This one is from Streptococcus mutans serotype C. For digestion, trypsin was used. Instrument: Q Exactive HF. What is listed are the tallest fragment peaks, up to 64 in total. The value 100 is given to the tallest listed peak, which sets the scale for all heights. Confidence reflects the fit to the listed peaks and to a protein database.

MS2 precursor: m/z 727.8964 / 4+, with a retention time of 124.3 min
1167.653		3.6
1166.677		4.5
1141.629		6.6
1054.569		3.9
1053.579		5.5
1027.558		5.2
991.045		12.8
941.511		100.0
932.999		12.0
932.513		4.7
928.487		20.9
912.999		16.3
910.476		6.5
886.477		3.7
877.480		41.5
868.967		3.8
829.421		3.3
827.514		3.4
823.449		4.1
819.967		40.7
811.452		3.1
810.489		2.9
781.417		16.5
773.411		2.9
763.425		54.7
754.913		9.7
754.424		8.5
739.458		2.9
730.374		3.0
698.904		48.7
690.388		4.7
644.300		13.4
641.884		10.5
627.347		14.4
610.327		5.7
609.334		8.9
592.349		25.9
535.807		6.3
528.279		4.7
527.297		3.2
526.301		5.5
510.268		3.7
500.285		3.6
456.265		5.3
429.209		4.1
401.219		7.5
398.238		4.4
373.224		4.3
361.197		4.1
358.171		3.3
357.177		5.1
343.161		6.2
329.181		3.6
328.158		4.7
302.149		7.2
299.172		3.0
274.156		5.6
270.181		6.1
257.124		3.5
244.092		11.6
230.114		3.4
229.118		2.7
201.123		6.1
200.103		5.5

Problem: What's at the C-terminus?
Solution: Residue: arginine (R).

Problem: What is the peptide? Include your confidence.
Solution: VVAQQTPGFVGADLENVLNEAALVAARR - 99%

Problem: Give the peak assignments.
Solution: int. AQ = 200.103 | int. DL-CO = 201.123 | int. DL = 229.118 | int. QT = 230.114 | int. EN = 244.092 | int. QQ = 257.124 | b3 = 270.181 | int. VAQ = 299.172 | int. PGF = 302.149 | int. ENV = 343.161 | int. LEN = 357.177 | int. QQT = 358.171 | b4 = 398.238 | int. PGFV = 401.219 | int. AQQT = 429.209 | y4-NH3 = 456.265 | b5 = 526.301 | y10-NH3++ = 527.297 | y10++ = 535.807 | y11++ = 592.349 | b6-H2O = 609.334 | b6 = 627.347 | y12++ = 641.884 | y13-NH3++ = 690.388 | y13++ = 698.904 | y7-NH3 = 739.458 | y14-H2O++ = 754.424 | y14-NH3++ = 754.913 | y14++ = 763.425 | b8 = 781.417 | y8-NH3 = 810.489 | y15-NH3++ = 811.452 | y15++ = 819.967 | y8 = 827.514 | y16-NH3++ = 868.967 | y16++ = 877.480 | b9-H2O = 910.476 | y17++ = 912.999 | b9 = 928.487 | y18-H2O++ = 932.513 | y18-NH3++ = 932.999 | y18++ = 941.511 | y19++ = 991.045 | b10 = 1027.558 | y10-NH3 = 1053.579

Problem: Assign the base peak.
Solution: You are looking at y18++ at m/z 941.511, which corresponds to the last 18 residues (GADLENVLNEAALVAARR), charge 2+.

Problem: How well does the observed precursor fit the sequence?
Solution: Compared with the calculated m/z (727.8964), the error amounts to -0.1 ppm.